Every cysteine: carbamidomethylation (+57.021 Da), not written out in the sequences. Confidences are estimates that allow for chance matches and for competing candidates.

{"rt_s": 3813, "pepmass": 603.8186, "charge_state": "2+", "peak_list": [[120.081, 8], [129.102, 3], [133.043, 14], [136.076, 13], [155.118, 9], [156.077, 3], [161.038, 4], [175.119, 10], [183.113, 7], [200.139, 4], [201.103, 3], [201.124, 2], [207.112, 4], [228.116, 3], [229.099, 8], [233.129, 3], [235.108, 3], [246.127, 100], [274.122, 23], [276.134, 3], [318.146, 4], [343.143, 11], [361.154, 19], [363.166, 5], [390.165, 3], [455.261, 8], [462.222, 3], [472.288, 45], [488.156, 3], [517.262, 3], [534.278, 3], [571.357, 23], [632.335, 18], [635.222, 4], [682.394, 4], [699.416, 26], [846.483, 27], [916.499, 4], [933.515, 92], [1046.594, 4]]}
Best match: CLSFQVPTVR
Match probability: 0.99
Close rivals: none
Mods: only the fixed ones; Mass error: -0.0 ppm; Explained intensity: 82%; Measured neutral mass: 1205.623 Da
Peaks accounted for: Imm-F at 120.081; a1 at 133.043; y1 at 175.119; int(LS-H2O) at 183.113; int(LS) at 201.124; int(SF-CO) at 207.112; int(SF) at 235.108; a2 at 246.127; b2 at 274.122; int(FQ) at 276.134; b3-H2O at 343.143; b3 at 361.154; int(SFQ) at 363.166; y4-NH3 at 455.261; y4 at 472.288; y5 at 571.357; y6-NH3 at 682.394; y6 at 699.416; y7 at 846.483; y8 at 933.515; y9 at 1046.594

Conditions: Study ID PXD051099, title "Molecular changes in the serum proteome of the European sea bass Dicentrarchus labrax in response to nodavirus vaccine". Organism of origin: Dicentrarchus labrax. Conditions of this sample: material: blood serum. Digestion: trypsin. The instrument in this experiment was Orbitrap Exploris 480.